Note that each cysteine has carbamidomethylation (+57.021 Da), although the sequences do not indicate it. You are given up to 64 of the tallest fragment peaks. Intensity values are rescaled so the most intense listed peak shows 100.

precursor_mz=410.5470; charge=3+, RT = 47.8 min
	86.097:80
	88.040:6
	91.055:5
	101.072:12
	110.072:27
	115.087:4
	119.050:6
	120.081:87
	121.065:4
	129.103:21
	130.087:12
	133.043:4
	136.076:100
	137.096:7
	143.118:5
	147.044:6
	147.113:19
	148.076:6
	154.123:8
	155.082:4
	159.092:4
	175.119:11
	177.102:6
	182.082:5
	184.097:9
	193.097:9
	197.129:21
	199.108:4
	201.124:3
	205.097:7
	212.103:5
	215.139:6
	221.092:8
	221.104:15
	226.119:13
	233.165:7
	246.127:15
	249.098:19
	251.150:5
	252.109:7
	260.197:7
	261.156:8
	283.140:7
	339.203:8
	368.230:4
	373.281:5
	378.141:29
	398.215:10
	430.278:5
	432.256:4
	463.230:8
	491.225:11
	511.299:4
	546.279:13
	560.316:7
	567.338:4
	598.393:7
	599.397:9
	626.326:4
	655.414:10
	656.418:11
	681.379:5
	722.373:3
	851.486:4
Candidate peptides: {"(pyro)-QHEILDLHNK": 0.99}
Elemental formula: C54H84N16O17; Precursor error: -0.7 ppm; Cleavages seen: 8 of 9; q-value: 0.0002; Observed mass: 1228.619 Da; Order not shown by the fragments: Q1-H2
Fragment matches:
147.113: y1+
261.156: y2+
398.215: y3+
511.299: y4+
626.326: y5+
249.098: b2+
378.141: b3+
491.225: b4+
129.103: y1-H2O+
130.087: y1-NH3+
221.104: a2+
463.230: a4+
86.097: imm L/I
88.040: imm D
101.072: imm Q
110.072: imm H
Further peaks fit a co-eluting peptide: FGATGLNHALAR, 3+, precursor 409.89. Ions: y1+ 175.119, b2+ 205.097, y4+ 430.278, y5+ 567.338, y6+ 681.379, y8+ 851.486

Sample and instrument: The digest was prepared with trypsin. Instrument | Q Exactive.